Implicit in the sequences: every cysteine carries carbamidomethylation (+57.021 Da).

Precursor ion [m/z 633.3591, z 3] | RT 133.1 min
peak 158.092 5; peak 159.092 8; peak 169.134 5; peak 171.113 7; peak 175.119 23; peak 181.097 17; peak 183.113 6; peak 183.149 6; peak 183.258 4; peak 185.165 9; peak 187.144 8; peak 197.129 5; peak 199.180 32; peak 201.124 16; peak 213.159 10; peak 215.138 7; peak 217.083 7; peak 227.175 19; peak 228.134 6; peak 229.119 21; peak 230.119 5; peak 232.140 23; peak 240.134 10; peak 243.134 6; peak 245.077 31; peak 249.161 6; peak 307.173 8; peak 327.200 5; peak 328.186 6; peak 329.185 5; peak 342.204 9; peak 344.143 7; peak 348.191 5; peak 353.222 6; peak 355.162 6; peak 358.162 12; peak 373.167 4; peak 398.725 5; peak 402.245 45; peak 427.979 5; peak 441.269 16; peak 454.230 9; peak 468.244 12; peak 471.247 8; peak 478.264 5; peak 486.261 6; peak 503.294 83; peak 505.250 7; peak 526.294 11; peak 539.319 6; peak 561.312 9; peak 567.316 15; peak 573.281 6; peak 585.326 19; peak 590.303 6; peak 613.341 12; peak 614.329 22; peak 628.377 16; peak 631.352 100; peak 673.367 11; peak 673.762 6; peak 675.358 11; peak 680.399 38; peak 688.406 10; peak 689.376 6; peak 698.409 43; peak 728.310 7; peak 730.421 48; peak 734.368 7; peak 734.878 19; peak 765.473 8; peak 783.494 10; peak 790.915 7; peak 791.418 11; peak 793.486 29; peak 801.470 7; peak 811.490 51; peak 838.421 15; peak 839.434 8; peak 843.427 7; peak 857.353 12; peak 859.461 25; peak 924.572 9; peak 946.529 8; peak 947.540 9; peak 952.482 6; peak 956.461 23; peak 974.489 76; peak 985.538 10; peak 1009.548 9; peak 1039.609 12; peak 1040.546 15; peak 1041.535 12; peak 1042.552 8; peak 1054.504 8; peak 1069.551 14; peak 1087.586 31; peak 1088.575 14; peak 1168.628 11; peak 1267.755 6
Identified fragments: [(631.352, "y6"), (503.294, "y5"), (974.489, "y9"), (811.490, "b7"), (730.421, "y7"), (402.245, "y4"), (698.409, "b6"), (680.399, "b6-H2O"), (199.180, "int LL-CO"), (1087.586, "y10"), (245.077, "int DE"), (793.486, "b7-H2O"), (859.461, "y8"), (232.140, "y2"), (175.119, "y1"), (614.329, "y6-NH3"), (229.119, "int ID"), (585.326, "b5"), (227.175, "int LL"), (441.269, "int DVLL"), (201.124, "int ID-CO"), (567.316, "b5-H2O"), (1069.551, "y10-H2O"), (1039.609, "b9"), (613.341, "y6-H2O"), (358.162, "int IDE"), (1168.628, "b10"), (240.134, "b2-H2O"), (213.159, "int VL"), (783.494, "a7"), (454.230, "b4-H2O"), (185.165, "int VL-CO"), (342.204, "int IID"), (924.572, "b8"), (307.173, "y6-H2O^2+"), (471.247, "int IIDE"), (344.143, "int DEV"), (171.113, "int GI"), (217.083, "int DE-CO"), (355.162, "b3-H2O"), (328.186, "int DVL"), (689.376, "b12-H2O^2+"), (228.134, "int VQ"), (486.261, "y5-NH3"), (158.092, "y1-NH3"), (373.167, "b3")]
Proposed peptides:
  EKDVLLIIDEVQTGIGR (99%)
Mods: none | Calculated mass: 1897.0520 Da | Error: +1.8 ppm | Explained intensity: 68% | Bonds covered: 12 of 16 | Protein: Acetylornithine aminotransferase (argD, O66442) | Location: 205-221 | Taxon: Aquifex aeolicus

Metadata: Sample from Aquifex aeolicus. Recorded for this sample: strain: VF5; material: cells; medium: SME mineral medium with H2/CO2 and thiosulfate; time: late exponential phase; extract: soluble fraction. Protease: trypsin. The instrument was Q Exactive, and the fragmentation method was HCD.